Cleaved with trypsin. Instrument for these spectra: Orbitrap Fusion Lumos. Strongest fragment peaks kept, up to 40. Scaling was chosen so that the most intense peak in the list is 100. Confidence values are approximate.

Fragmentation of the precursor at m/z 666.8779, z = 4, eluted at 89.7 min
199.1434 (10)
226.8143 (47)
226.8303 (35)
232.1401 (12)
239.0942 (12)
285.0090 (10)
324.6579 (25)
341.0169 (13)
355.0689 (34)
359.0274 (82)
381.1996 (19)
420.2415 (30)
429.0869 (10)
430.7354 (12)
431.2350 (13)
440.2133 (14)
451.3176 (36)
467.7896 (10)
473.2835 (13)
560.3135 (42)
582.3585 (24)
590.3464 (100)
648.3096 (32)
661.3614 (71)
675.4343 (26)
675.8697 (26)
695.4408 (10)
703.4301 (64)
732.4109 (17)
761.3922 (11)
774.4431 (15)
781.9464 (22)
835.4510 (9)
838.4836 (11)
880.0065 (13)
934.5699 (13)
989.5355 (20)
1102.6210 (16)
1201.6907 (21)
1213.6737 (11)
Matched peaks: 232.1401 is y2; 420.2415 is b1; 440.2133 is int PGVAD; 473.2835 is y4; 560.3135 is y5; 590.3464 is b3; 661.3614 is y6; 675.4343 is a4; 675.8697 is b11^2; 703.4301 is b4; 732.4109 is b12^2; 774.4431 is y7; 781.9464 is b13^2; 838.4836 is b14^2; 880.0065 is b15-18^2; 989.5355 is y9; 1102.6210 is y10; 1201.6907 is y11; 1213.6737 is b10
Sequence: (+304.21)-DIGLPGVADAHIVLTNLTSQIGR 0.99
PTMs: a TMTpro tag on the N-terminus; Matched intensity: 54%; Neutral mass: 2663.482 Da; Stretches of unproven order: I2-G3, P5-A10, T15-N16, Q20-I21, G22-R23